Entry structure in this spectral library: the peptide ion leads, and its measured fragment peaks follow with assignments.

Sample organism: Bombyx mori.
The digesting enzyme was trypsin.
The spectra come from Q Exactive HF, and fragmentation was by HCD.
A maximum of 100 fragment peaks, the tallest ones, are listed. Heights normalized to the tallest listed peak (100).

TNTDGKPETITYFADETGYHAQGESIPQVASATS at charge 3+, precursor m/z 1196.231
120.081:4.4 imm F
126.055:9.5
127.039:10.6
129.103:13.0
136.076:6.4 imm Y
138.055:23.4
144.066:4.5
145.050:12.7
159.077:3.6 internal TG
163.061:17.8
168.066:8.5
171.077:4.2
173.093:5.7 internal AT
186.077:8.0
186.124:6.0 internal GK
189.088:7.0 y2-H2O
198.125:8.4 internal PQ-CO
204.087:25.6
207.098:18.3 y2
212.104:3.9
216.099:11.3 b2
226.119:59.3 internal PQ
242.114:3.4
260.125:9.7 y3-H2O
283.141:3.0
297.193:5.2
325.188:36.7 internal PQV
331.162:7.3 internal ASAT
347.157:8.6 y4-H2O
365.168:4.9 y4
366.140:4.7
366.177:4.7
384.189:4.5
396.225:24.3 internal PQVA
402.200:3.8 internal TDGK
418.195:6.3 y5-H2O
432.174:6.9 b4
436.205:9.7 y5
465.247:11.6
471.185:3.9 b5-H2O
483.258:8.6 internal PQVAS
489.195:4.8 b5
535.274:6.5 y6
536.284:11.4
554.296:7.8 internal PQVASA
599.281:5.2 b6-H2O
617.291:12.5 b6
637.332:6.2
655.343:10.1
683.265:3.1
705.339:3.1
742.376:9.7 y8-H2O
760.386:100.0 y8
843.387:3.6 b8
873.474:3.0 y9
963.501:15.9
1051.160:5.1
1057.521:7.1 b10
1065.041:4.1
1074.840:4.4
1098.182:3.0
1104.184:3.3
1121.511:8.7 b20^2
1143.609:4.8
1146.061:4.0
1146.565:7.6 y12
1155.531:5.2
1155.882:3.4
1157.026:5.1 b21^2
1158.569:4.1 b11
1161.209:6.1
1184.551:6.6
1187.527:6.5
1190.217:9.0 p-H2O^3
1221.053:11.9 b22^2
1227.595:4.3
1249.562:3.0 b23^2
1308.618:3.3
1314.085:12.6 b24^2
1321.632:4.9 b12
1340.090:3.3
1348.598:16.0 b25-H2O^2
1357.602:13.6 b25^2
1389.151:3.7
1391.145:3.1
1396.639:5.3
1400.148:8.5
1405.141:29.2 b26-H2O^2
1414.146:92.0 b26^2
1470.674:3.9
1526.698:6.9 b28^2
1535.682:3.2
1551.704:3.6
1576.235:8.9 b29^2
1611.755:6.1 b30^2
1654.767:3.1 b15
1655.767:4.7 b15 13C
1690.775:4.3 b32^2
1691.774:6.8
1925.995:4.3
Confidence in the match: confident, 99%